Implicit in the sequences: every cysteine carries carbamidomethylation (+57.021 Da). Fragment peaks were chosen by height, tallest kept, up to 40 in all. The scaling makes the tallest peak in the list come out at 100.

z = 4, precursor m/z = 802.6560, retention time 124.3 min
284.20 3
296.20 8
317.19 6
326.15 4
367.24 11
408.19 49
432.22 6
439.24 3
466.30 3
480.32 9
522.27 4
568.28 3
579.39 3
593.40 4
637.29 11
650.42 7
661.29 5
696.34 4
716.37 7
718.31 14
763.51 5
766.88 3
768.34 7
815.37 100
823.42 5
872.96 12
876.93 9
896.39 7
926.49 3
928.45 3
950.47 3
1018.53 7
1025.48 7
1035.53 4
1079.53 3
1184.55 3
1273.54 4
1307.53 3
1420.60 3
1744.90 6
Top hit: LGIPVVAIIDSNCDPDKIDFPIPGNDDAAR [90%]
Theoretical neutral mass: 3206.5918 Da | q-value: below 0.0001
Peaks accounted for:
| m/z | ion |
|---|---|
| 284.20 | b3 |
| 296.20 | internal-PVV |
| 317.19 | y3 |
| 367.24 | internal-GIPV |
| 408.19 | y8++ |
| 432.22 | y4 |
| 480.32 | b5 |
| 579.39 | b6 |
| 593.40 | internal-PVVAII |
| 650.42 | b7 |
| 661.29 | y6 |
| 716.37 | internal-PDKIDF |
| 718.31 | y7 |
| 763.51 | b8 |
| 815.37 | y8 |
| 928.45 | y9 |
| 1018.53 | b19++ |

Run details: Peptides were generated by digestion with trypsin. For these measurements the instrument was Q Exactive.